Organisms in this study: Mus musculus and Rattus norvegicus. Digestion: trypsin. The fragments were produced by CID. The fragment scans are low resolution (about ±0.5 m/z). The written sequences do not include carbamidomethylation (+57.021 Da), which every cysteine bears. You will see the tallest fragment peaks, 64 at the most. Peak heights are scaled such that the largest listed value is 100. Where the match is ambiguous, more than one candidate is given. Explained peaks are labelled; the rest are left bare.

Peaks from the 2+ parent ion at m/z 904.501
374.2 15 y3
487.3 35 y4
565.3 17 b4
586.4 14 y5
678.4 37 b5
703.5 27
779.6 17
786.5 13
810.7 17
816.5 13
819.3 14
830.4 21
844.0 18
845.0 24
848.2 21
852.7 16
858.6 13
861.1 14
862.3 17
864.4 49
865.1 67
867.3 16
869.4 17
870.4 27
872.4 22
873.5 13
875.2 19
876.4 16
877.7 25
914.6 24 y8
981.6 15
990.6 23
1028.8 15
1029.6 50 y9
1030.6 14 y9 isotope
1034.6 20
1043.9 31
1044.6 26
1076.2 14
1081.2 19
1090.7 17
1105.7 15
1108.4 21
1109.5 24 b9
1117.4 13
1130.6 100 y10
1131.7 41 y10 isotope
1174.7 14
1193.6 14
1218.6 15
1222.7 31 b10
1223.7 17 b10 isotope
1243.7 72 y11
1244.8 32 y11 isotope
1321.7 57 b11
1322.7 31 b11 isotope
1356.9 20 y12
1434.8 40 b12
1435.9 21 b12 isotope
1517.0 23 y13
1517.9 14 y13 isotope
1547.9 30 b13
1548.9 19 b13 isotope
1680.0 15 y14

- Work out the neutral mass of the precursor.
  (m/z − 1.00728) × 2 = 1806.987 Da.

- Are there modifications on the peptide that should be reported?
  No, none.

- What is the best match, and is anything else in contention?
  KYCILTDSQLVLLNK [99%]